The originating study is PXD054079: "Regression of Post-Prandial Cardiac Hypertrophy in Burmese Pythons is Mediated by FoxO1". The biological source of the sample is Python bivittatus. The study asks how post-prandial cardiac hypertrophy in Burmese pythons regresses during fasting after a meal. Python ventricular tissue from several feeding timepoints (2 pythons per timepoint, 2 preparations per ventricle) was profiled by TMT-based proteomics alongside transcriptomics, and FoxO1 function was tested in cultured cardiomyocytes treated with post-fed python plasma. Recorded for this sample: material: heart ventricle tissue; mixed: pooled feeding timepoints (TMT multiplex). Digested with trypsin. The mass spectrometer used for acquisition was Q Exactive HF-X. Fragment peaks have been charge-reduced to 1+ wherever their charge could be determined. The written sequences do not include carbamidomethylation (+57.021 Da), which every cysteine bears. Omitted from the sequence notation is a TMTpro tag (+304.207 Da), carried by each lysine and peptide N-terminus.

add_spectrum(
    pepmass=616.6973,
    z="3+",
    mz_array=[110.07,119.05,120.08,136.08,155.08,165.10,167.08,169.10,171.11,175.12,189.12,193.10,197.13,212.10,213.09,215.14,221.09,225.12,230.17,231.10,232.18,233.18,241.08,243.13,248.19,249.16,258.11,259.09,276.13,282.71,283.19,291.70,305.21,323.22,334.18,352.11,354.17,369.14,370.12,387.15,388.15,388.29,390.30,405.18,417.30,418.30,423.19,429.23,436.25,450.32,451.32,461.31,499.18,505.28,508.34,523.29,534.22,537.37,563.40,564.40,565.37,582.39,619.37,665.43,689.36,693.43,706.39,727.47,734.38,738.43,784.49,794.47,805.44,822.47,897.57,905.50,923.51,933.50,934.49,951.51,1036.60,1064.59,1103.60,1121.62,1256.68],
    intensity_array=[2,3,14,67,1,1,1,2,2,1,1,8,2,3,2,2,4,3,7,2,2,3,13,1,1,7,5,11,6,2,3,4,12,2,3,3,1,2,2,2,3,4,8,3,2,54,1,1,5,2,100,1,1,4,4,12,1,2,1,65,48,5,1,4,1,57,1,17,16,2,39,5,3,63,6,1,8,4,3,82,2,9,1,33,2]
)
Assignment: IFQEELGYLK (0.99)
Mods: only the fixed ones; Elemental formula: C75[13C]14H140N14[15N]4O23; Monoisotopic mass: 1847.0690 Da; Precursor error: +0.6 ppm; Share of listed intensity explained: 86%; Cleavages seen: 9 of 9; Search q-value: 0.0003; From protein: Apolipoprotein B-100 (APOB, A0A9F3QUS3); Location: 760-769; Protein's organism: Python bivittatus; Precursor neutral mass: 1847.070 Da; Residues the ladder does not order: none
Labelled peaks:
120.08 Imm-F
136.08 Imm-Y
171.11 int LG
193.10 int GY-CO
215.14 int EL-CO
221.09 int GY
225.12 int EL-H2O
231.10 int EE-CO
241.08 int EE-H2O
243.13 int EL
258.11 int QE
259.09 int EE
276.13 int FQ
282.71 y2++
305.21 tag ion
334.18 int LGY
369.14 int QEE-H2O
387.15 int QEE
390.30 a1
405.18 int FQE
418.30 b1
451.32 y1
534.22 int FQEE
537.37 a2
564.40 y2
565.37 b2
665.43 a3
693.43 b3
727.47 y3
784.49 y4
794.47 a4
805.44 b4-NH3
822.47 b4
897.57 y5
923.51 a5
933.50 b5-H2O
934.49 b5-NH3
951.51 b5
1036.60 a6
1064.59 b6
1103.60 b7-H2O
1121.62 b7